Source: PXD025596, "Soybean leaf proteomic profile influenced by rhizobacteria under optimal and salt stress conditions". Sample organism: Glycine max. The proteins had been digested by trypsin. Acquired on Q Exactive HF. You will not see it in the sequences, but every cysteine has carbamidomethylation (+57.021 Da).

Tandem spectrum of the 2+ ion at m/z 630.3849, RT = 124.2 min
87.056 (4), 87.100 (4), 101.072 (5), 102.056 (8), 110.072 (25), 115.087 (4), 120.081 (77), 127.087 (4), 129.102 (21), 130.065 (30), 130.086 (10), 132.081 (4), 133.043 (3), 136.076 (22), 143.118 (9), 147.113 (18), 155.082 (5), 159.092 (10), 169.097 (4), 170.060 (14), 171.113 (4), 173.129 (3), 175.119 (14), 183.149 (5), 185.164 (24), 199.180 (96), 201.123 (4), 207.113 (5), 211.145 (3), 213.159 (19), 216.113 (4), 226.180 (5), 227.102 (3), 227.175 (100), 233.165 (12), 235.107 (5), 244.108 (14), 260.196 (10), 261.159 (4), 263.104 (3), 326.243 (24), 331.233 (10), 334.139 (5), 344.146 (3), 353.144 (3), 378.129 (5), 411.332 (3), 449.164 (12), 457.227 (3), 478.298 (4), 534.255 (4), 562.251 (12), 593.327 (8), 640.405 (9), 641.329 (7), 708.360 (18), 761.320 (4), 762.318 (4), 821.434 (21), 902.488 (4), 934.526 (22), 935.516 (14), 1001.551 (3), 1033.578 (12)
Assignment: ILVLLDDFAIK - 99%
Formula: C61H102N12O16
Calculated mass: 1258.7537 Da
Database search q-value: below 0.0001
Species: Glycine max
Precursor neutral mass: 1258.755 Da
Fragment ions: y(1)+ = 147.113 | y(2)+ = 260.196 | y(3)+ = 331.233 | y(4)+ = 478.298 | y(5)+ = 593.327 | y(6)+ = 708.360 | y(7)+ = 821.434 | y(8)+ = 934.526 | y(9)+ = 1033.578 | b(2)+ = 227.175 | b(3)+ = 326.243 | y(1)-H2O+ = 129.102 | y(1)-NH3+ = 130.086 | a(2)+ = 199.180 | int LV-CO = 185.164 | int LV = 213.159 | int DF-CO = 235.107 | int DF = 263.104 | int DFA = 334.139 | int LDD = 344.146 | int DDF = 378.129 | int DDFA = 449.164 | int LLDD = 457.227 | imm F = 120.081